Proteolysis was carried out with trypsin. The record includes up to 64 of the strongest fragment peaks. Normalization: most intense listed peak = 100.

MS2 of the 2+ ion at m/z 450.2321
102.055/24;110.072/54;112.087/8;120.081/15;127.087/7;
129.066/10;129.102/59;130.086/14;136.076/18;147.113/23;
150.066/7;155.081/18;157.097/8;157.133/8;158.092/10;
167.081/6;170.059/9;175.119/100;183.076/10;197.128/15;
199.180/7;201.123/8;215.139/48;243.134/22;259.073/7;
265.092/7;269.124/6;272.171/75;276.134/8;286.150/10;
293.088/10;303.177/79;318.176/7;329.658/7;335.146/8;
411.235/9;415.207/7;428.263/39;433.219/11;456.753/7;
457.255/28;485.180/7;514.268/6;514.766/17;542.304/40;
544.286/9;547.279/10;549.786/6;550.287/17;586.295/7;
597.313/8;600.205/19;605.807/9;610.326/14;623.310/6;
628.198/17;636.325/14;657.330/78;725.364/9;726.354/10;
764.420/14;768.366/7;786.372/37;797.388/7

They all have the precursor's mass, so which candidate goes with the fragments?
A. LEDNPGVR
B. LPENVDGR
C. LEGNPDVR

Answer: A
Matched b and y ions: 6 for A, 2 for B and 4 for C.

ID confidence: 99%
Identified fragments: 175.119 is y1 | 657.330 is y6 | 215.139 is a2 | 542.304 is y5 | 428.263 is y4 | 786.372 is y7 | 102.055 is imm E | 243.134 is b2 | 158.092 is y1-17 | 411.235 is y4-17 | 112.087 is imm R-17 | 768.366 is y7-18 | 269.124 is int. NPG